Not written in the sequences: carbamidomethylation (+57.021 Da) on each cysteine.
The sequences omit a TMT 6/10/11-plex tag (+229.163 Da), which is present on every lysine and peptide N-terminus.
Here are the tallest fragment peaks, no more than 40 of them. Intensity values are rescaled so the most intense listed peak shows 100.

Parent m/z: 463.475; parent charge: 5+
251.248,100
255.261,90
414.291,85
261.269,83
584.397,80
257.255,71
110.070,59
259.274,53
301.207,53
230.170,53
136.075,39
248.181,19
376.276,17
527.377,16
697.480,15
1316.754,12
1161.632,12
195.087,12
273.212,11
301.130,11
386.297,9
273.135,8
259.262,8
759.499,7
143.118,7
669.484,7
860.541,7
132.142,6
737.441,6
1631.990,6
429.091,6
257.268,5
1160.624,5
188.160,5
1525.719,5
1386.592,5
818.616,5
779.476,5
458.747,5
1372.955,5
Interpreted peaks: y1 +K at 376.276; y7 at 1316.754; b1 +A at 301.207; b2 +L at 414.291; b3 +I at 527.377; b4 +G at 584.397; b5 +L at 697.480; b6 +Y at 860.541; a1 at 273.212; a2 at 386.297; a5 at 669.484; imm. H at 110.070; imm. Y at 136.075; tag ion at 230.170
Match: ALIGLYHGQTHCKK
Est. probability: 0.99
Modifications: only the fixed ones | Chemical formula: C96[13C]12H176N25[15N]3O25S | Cleavages seen: 8 of 13 | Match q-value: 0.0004 | Protein: Trifunctional enzyme subunit alpha, mitochondrial (MGAL_10B033388, A0A8B6CMG1) | Protein's organism: Mytilus galloprovincialis | Residues whose order the peaks leave open: G8-K13

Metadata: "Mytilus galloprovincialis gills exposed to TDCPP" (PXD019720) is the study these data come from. Species: Mytilus galloprovincialis. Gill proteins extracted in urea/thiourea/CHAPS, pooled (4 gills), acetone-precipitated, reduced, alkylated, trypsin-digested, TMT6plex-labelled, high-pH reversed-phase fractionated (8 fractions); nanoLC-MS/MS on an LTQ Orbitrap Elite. Digestion enzyme: trypsin. The experiment used LTQ Orbitrap Elite as its mass spectrometer.